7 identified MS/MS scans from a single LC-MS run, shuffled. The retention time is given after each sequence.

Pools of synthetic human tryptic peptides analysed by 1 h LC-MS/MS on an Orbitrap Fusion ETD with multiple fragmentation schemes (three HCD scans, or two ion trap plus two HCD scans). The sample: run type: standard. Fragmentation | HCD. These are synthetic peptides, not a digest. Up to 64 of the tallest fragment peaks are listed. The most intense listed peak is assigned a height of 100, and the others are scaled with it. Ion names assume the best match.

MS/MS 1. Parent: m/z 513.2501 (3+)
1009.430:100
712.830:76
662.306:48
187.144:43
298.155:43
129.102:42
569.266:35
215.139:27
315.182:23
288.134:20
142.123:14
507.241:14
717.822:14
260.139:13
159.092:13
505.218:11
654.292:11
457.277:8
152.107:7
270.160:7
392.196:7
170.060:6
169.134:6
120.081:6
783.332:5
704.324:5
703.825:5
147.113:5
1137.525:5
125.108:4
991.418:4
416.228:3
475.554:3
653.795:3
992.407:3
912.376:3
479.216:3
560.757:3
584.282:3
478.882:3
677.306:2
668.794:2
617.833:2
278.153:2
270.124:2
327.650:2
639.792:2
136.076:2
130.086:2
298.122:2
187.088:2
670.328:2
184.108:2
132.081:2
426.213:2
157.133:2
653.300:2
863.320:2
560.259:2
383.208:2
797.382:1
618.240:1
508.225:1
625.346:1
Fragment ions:
- 147.113: y1 +K
- 278.153: y2 +M
- 392.196: y3 +N
- 654.292: y5 +FD
- 327.650: y5++
- 783.332: y6 +E
- 912.376: y7 +E
- 1009.430: y8 +P
- 505.218: y8++
- 1137.525: y9 +K
- 569.266: y9++
- 662.306: y10++ +W
- 712.830: y11++ +T
- 475.554: y11+++
- 215.139: b2 +LT
- 129.102: y1-H2O
- 130.086: y1-NH3
- 991.418: y8-H2O
- 992.407: y8-NH3
- 560.259: y9-H2O++
- 560.757: y9-NH3++
- 653.300: y10-H2O++
- 653.795: y10-NH3++
- 703.825: y11-H2O++
- 383.208: b3-H2O
- 187.144: a2
- 260.139: internal TW-CO
- 270.124: internal TW-H2O
- 288.134: internal TW
- 315.182: internal WK
- 416.228: internal TWK
- 618.240: internal PEEFD
- 120.081: imm. F
- 159.092: imm. W
- 704.324: y11-H2O++ isotope
Likeliest peptide: LTWKPEEFDNMK - 0.99
Elution time: 36.4 minutes

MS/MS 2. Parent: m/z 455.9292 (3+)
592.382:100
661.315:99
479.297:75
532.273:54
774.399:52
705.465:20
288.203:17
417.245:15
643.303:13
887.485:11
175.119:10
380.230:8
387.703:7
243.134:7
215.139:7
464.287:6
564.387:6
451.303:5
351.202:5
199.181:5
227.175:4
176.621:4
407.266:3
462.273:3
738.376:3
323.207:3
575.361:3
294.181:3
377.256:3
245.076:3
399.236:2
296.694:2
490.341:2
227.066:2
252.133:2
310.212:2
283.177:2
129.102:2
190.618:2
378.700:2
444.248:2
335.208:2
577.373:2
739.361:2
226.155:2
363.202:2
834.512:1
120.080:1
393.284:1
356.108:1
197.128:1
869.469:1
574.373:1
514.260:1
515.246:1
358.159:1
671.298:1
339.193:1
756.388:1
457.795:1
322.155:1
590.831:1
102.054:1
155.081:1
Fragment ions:
- 175.119: y1 +R
- 288.203: y2 +L
- 417.245: y3 +E
- 532.273: y4 +D
- 661.315: y5 +E
- 774.399: y6 +L
- 387.703: y6++
- 887.485: y7 +L
- 444.248: y7++
- 590.831: y10++ +PPV
- 283.177: b3 +KGP
- 380.230: b4 +P
- 190.618: b4++
- 479.297: b5 +V
- 592.382: b6 +L
- 296.694: b6++
- 705.465: b7 +L
- 834.512: b8 +E
- 399.236: y3-H2O
- 514.260: y4-H2O
- 515.246: y4-NH3
- 643.303: y5-H2O
- 322.155: y5-H2O++
- 756.388: y6-H2O
- 378.700: y6-H2O++
- 869.469: y7-H2O
- 363.202: b4-NH3
- 462.273: b5-NH3
- 574.373: b6-H2O
- 575.361: b6-NH3
- 451.303: a5
- 564.387: a6
- 155.081: internal GP
- 197.128: internal PV
- 199.181: internal LL-CO
- 215.139: internal LE-CO
- 227.066: internal ED-H2O
- 227.175: internal LL
- 243.134: internal LE
- 245.076: internal ED
- 252.133: internal GPP
- 294.181: internal PPV
- 310.212: internal PVL
- 351.202: internal GPPV
- 358.159: internal LED
- 407.266: internal PPVL
- 102.054: imm. E
Likeliest peptide: KGPPVLLEDELR - 0.99
Elution time: 36.3 minutes

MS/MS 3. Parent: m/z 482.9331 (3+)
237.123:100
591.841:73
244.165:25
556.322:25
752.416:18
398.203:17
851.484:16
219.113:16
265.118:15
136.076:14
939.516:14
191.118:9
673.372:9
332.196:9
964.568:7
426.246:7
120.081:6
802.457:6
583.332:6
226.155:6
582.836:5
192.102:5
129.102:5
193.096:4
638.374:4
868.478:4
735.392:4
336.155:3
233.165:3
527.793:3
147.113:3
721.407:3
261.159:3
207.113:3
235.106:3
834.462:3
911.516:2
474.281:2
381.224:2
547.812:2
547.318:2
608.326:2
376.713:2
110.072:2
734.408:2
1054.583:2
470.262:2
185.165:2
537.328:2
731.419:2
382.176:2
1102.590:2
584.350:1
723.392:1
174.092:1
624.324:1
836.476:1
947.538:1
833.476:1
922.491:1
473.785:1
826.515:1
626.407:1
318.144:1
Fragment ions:
- 147.113: y1 +K
- 244.165: y2 +P
- 381.224: y3 +H
- 191.118: y3++
- 537.328: y4 +R
- 638.374: y5 +T
- 752.416: y6 +N
- 376.713: y6++
- 851.484: y7 +V
- 426.246: y7++
- 964.568: y8 +L
- 556.322: y9++ +F
- 591.841: y10++ +A
- 673.372: y11++ +Y
- 265.118: b2 +TY
- 336.155: b3 +A
- 129.102: y1-H2O
- 226.155: y2-H2O
- 734.408: y6-H2O
- 735.392: y6-NH3
- 833.476: y7-H2O
- 834.462: y7-NH3
- 947.538: y8-NH3
- 473.785: y8-H2O++
- 547.318: y9-H2O++
- 547.812: y9-NH3++
- 582.836: y10-H2O++
- 583.332: y10-NH3++
- 318.144: b3-H2O
- 237.123: a2
- 207.113: internal YA-CO
- 219.113: internal AF
- 233.165: internal FL-CO
- 235.106: internal YA
- 261.159: internal FL
- 332.196: internal AFL
- 382.176: internal YAF
- 110.072: imm. H
- 120.081: imm. F
- 136.076: imm. Y
Likeliest peptide: TYAFLVNTRHPK - 0.99
Elution time: 26.8 minutes

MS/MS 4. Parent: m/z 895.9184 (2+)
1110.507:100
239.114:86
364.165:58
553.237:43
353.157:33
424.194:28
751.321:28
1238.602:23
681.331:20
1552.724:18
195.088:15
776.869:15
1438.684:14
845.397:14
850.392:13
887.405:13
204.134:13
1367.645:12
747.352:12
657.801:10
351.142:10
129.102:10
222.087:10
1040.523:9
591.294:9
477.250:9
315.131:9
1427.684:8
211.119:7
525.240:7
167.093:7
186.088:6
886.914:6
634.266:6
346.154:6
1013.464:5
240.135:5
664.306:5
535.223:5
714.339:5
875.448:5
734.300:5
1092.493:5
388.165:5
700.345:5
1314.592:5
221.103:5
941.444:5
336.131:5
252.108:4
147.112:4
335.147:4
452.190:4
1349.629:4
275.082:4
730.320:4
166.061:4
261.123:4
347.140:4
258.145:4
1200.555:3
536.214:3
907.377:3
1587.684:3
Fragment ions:
- 147.112: y1 +K
- 204.134: y2 +G
- 364.165: y3 +C(+57.02)
- 477.250: y4 +I
- 591.294: y5 +N
- 751.321: y6 +C(+57.02)
- 850.392: y7 +V
- 1013.464: y8 +Y
- 1110.507: y9 +P
- 1238.602: y10 +K
- 1367.645: y11 +E
- 1438.684: y12 +A
- 1552.724: y13 +N
- 776.869: y13++
- 845.397: y14++ +H
- 239.114: b2 +TH
- 353.157: b3 +N
- 424.194: b4 +A
- 553.237: b5 +E
- 681.331: b6 +K
- 941.444: b8 +PY
- 1040.523: b9 +V
- 1200.555: b10 +C(+57.02)
- 1314.592: b11 +N
- 657.801: b11++
- 1427.684: b12 +I
- 714.339: b12++
- 129.102: y1-H2O
- 346.154: y3-H2O
- 347.140: y3-NH3
- 734.300: y6-NH3
- 1349.629: y11-H2O
- 221.103: b2-H2O
- 335.147: b3-H2O
- 336.131: b3-NH3
- 535.223: b5-H2O
- 536.214: b5-NH3
- 664.306: b6-NH3
- 211.119: a2
- 525.240: a5
- 886.914: precursor-H2O++
- 887.405: precursor-NH3++
- 186.088: internal NA
- 240.135: internal EK-H2O
- 252.108: internal HN
- 258.145: internal EK
- 261.123: internal PY
- 275.082: internal C(+57.02)N
- 315.131: internal NAE
- 388.165: internal C(+57.02)NI
- 452.190: internal HNAE
- 634.266: internal PYVC(+57.02)N
- 747.352: internal PYVC(+57.02)NI
Likeliest peptide: THNAEKPYVC(+57.02)NIC(+57.02)GK - 0.99
Elution time: 19.3 minutes

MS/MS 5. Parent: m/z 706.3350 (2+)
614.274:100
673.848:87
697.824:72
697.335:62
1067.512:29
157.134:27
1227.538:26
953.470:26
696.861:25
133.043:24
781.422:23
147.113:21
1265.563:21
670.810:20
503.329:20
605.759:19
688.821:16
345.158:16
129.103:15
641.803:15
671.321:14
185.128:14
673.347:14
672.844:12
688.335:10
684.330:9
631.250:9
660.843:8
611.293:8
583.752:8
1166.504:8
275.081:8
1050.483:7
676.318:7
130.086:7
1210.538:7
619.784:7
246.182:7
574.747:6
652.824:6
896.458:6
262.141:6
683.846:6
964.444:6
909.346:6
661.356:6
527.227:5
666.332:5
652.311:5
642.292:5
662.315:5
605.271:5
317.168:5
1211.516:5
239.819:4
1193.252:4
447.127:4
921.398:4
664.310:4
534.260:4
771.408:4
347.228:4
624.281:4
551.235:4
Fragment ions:
- 147.113: y1 +K
- 246.182: y2 +V
- 347.228: y3 +T
- 503.329: y4 +R
- 781.422: y6 +YD
- 896.458: y7 +D
- 953.470: y8 +G
- 1067.512: y9 +N
- 534.260: y9++
- 1227.538: y10 +C(+57.02)
- 614.274: y10++
- 670.810: y11++ +L
- 185.128: b2 +AL
- 345.158: b3 +C(+57.02)
- 631.250: b6 +NGD
- 909.346: b8 +YD
- 1166.504: b10 +RT
- 583.752: b10++
- 1265.563: b11 +V
- 129.103: y1-H2O
- 130.086: y1-NH3
- 1050.483: y9-NH3
- 1210.538: y10-NH3
- 605.271: y10-H2O++
- 605.759: y10-NH3++
- 662.315: y11-NH3++
- 574.747: b10-H2O++
- 624.281: b11-H2O++
- 157.134: a2
- 317.168: a3
- 697.335: precursor-H2O++
- 697.824: precursor-NH3++
- 275.081: internal C(+57.02)N
- 447.127: internal C(+57.02)NGD
- 133.043: imm. C(cam)
Likeliest peptide: ALC(+57.02)NGDYDRTVK - 0.99
Elution time: 19.0 minutes

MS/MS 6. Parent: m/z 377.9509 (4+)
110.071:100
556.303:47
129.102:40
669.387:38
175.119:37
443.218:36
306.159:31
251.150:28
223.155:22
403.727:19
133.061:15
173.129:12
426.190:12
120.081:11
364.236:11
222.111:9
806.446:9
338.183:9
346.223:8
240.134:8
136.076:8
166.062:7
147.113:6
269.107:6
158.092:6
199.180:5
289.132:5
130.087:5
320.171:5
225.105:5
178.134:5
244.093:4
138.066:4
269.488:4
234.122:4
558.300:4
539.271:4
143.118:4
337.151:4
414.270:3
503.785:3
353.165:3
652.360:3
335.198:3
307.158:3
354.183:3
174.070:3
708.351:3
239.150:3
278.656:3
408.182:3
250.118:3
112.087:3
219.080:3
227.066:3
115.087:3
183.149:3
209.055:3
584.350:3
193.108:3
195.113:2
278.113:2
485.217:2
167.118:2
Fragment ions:
- 175.119: y1 +R
- 306.159: y2 +M
- 443.218: y3 +H
- 222.111: y3++
- 556.303: y4 +I
- 278.656: y4++
- 669.387: y5 +L
- 335.198: y5++
- 806.446: y6 +H
- 403.727: y6++
- 269.488: y6+++
- 503.785: y8++ +SI
- 244.093: b2 +DQ
- 158.092: y1-NH3
- 289.132: y2-NH3
- 426.190: y3-NH3
- 539.271: y4-NH3
- 652.360: y5-NH3
- 227.066: b2-NH3
- 485.217: b4-H2O
- 219.080: internal MS
- 223.155: internal IH-CO
- 251.150: internal IH
- 269.107: internal HM
- 320.171: internal SIH-H2O
- 338.183: internal SIH
- 364.236: internal IHL
- 110.071: imm. H
- 112.087: imm. R-NH3
Likeliest peptide: DQKMSIHLIHMR - 0.99
Elution time: 29.5 minutes

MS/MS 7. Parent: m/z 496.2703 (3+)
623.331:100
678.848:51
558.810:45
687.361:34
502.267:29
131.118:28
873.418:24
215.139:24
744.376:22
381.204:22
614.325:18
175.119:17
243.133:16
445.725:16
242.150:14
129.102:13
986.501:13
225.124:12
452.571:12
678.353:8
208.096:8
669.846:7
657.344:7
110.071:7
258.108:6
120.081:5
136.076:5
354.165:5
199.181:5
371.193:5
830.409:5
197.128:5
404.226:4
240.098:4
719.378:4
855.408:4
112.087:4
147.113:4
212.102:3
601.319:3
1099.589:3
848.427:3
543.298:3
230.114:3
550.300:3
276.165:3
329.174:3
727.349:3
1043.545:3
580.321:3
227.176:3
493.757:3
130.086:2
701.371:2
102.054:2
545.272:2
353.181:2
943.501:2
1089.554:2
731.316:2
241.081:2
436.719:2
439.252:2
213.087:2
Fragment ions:
- 175.119: y1 +R
- 276.165: y2 +T
- 404.226: y3 +Q
- 381.204: y6++ +SNR
- 445.725: y7++ +E
- 502.267: y8++ +L
- 558.810: y9++ +L
- 623.331: y10++ +E
- 687.361: y11++ +Q
- 242.150: b2 +LQ
- 371.193: b3 +E
- 543.298: y4-NH3
- 657.344: y5-NH3
- 329.174: y5-NH3++
- 744.376: y6-NH3
- 873.418: y7-NH3
- 436.719: y7-H2O++
- 986.501: y8-NH3
- 493.757: y8-NH3++
- 1099.589: y9-NH3
- 550.300: y9-NH3++
- 614.325: y10-H2O++
- 678.353: y11-H2O++
- 678.848: y11-NH3++
- 225.124: b2-NH3
- 353.181: b3-H2O
- 354.165: b3-NH3
- 199.181: internal LL-CO
- 212.102: internal QT-H2O
- 215.139: internal EL-CO
- 227.176: internal LL
- 230.114: internal QT
- 240.098: internal QE-H2O
- 243.133: internal EL
- 258.108: internal QE
- 102.054: imm. E
- 112.087: imm. R-NH3
Likeliest peptide: LQELLESNRQTR - 0.99
Elution time: 24.3 minutes